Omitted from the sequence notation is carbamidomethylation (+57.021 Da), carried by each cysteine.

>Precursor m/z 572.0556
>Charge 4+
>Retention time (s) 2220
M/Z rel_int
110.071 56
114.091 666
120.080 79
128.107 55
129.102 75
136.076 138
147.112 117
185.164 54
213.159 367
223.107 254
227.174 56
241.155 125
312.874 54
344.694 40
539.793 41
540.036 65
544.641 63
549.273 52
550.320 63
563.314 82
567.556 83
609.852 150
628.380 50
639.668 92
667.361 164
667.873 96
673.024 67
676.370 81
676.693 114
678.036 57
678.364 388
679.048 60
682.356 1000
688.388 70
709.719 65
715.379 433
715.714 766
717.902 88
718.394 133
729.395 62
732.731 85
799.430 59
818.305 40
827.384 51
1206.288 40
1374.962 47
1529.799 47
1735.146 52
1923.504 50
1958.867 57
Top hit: [+42.0106]-VVYRQYTDSTFRVPVERK (probable)
Mods: acetylation on the N-terminus
Chemical formula: C103H161N29O30
Calculated monoisotopic mass: 2284.1964 Da
Error: -1.4 ppm
Intensity explained: 63%
Cleavages seen: 8 of 17
Observed mass: 2284.193 Da
Peak annotations: 114.09 a1, 120.08 imm(F), 129.10 y1-H2O, 136.08 imm(Y), 147.11 y1, 213.16 a2, 241.16 b2, 344.69 b5 2+, 567.56 p-H2O 4+, 609.85 y10 2+, 628.38 y5, 667.36 y11 2+, 682.36 y16 3+, 688.39 b5, 715.38 y17 3+, 715.71 y17 3+ isotope, 717.90 y12 2+, 799.43 y13 2+

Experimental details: Sample origin: Homo sapiens. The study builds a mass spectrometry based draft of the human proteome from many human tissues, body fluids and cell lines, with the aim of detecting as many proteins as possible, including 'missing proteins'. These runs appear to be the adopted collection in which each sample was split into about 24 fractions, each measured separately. The proteins were cleaved with trypsin. The peptide ions were fragmented by HCD.